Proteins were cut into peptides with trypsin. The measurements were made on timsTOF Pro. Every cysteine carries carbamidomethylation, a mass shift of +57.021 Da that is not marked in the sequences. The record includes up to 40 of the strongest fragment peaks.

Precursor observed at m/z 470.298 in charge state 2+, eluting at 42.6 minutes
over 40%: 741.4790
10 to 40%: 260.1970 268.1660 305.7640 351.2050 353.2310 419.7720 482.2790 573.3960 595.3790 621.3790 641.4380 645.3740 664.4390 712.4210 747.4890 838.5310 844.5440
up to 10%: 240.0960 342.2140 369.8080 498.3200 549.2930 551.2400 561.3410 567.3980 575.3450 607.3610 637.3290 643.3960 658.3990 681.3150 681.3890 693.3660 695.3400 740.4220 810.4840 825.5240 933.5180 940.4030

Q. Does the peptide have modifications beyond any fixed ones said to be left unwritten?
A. No reportable modification.

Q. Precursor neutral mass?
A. The calculation (m/z − 1.00728) × 2 returns 938.581 Da.

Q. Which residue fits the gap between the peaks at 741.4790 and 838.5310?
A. Observed 97.0520, residue mass 97.0528, matched to proline (P).

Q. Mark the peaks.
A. y2 260.1970, y5 573.3960, y7 741.4790, y8 838.5310, y8 2+ 419.7720, b6-H2O 549.2930, a3 268.1660, int(PASILL) 595.3790

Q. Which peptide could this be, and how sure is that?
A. {"TPPASILLK": "95%"}